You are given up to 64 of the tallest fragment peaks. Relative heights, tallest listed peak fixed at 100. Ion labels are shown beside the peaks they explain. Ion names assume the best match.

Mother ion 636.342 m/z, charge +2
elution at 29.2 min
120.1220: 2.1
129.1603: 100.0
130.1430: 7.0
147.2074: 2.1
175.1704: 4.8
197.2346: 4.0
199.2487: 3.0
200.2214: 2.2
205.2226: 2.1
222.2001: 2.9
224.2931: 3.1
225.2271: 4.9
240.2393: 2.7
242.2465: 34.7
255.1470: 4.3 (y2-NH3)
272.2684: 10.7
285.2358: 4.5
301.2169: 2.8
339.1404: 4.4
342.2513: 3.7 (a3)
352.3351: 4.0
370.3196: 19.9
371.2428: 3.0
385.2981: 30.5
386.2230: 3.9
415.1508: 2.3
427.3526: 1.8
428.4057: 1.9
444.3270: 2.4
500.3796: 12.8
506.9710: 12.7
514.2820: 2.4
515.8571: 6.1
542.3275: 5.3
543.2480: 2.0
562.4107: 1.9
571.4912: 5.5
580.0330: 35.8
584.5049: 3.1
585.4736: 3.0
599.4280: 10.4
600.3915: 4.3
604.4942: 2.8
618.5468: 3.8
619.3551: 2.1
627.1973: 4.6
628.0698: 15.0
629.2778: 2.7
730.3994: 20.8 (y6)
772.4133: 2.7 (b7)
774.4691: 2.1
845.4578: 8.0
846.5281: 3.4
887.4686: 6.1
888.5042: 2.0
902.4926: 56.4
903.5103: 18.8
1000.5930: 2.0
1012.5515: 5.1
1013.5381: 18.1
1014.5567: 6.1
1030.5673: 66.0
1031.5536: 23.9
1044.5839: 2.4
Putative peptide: LKQGDMVDLPR
P(correct): 0.60
Observed mass: 1270.669 Da

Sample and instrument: Sample details: run type: standard. Fragmentation was carried out by HCD. Source: synthetic peptides.